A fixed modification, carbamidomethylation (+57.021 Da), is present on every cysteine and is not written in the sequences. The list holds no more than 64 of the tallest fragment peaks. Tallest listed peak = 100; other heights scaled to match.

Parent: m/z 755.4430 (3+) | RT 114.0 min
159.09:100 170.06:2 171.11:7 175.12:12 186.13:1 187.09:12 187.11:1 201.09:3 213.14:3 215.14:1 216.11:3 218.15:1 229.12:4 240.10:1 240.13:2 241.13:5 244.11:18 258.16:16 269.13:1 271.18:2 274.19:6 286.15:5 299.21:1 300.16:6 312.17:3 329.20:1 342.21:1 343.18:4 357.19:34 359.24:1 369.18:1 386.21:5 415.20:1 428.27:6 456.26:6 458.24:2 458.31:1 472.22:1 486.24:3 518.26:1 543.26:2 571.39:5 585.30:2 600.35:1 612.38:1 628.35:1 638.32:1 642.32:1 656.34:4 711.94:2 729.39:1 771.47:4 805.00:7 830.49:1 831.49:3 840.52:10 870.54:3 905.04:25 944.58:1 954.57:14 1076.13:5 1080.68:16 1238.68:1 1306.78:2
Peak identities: 159.09: immonium W; 171.11: b2; 175.12: y1; 201.09: EA internal; 216.11: GW-CO internal; 229.12: VE internal; 244.11: GW internal; 258.16: WV-CO internal; 271.18: y2-NH3; 286.15: WV internal; 300.16: VEA internal; 329.20: a3; 342.21: y3-NH3; 343.18: GWV internal; 357.19: b3; 359.24: y3; 415.20: WVE internal; 428.27: a4; 456.26: b4; 458.31: y4; 472.22: GWVE internal; 486.24: WVEA internal; 571.39: y5; 628.35: a6; 638.32: b6-H2O; 656.34: b6; 711.94: y13(2+); 771.47: y7; 805.00: y15(2+); 840.52: y16(2+); 870.54: y8; 905.04: y17(2+); 954.57: y18(2+); 1076.13: y20(2+); 1080.68: y10; 1306.78: y12-NH3
Best candidate: LGWVEAVSVSRPLVAEIVALR
Confidence in the match: 0.99
Chemical formula: C104H174N28O28; Matched intensity: 84%; Bonds covered: 14 of 20; Stretches of unproven order: V7-S8, V9-R11, P12-L13, A15-E16, A19-L20

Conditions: Sample: Microbacterium sp. Experimental condition: strain: HG3. The protease here was trypsin. Mass spectrometer used: Q Exactive HF.